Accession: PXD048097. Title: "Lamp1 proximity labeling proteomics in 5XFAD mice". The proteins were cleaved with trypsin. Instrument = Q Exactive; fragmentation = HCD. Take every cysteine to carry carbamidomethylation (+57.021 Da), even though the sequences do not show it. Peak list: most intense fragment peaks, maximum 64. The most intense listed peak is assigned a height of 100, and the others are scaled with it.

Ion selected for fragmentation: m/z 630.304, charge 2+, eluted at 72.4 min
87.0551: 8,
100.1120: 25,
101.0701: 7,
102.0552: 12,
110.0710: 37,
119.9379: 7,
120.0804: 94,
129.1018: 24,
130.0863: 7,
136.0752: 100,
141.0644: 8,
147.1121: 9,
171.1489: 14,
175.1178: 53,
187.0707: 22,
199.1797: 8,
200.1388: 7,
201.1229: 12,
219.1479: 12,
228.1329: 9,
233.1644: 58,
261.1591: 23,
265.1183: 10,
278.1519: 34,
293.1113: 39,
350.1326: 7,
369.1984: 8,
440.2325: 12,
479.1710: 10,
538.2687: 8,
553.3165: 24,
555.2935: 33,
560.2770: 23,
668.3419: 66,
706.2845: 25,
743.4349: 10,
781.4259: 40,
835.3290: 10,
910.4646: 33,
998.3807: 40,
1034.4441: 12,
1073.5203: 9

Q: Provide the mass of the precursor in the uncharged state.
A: 1258.593 Da, found by subtracting 1.00728 from the m/z and multiplying the difference by 2.

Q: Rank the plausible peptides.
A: GEYEIDIAGHR, very high, 99%

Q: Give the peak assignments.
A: y1 +R 175.12 | y3 +GH 369.20 | y4 +A 440.23 | y5 +I 553.32 | y6 +D 668.34 | y7 +I 781.43 | y8 +E 910.46 | y9 +Y 1073.52 | b2 +GE 187.07 | b3 +Y 350.13 | b4 +E 479.17 | internal EY-CO 265.12 | internal EY 293.11 | imm E 102.06 | imm H 110.07 | imm Y 136.08

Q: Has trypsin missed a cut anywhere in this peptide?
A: No missed cleavages.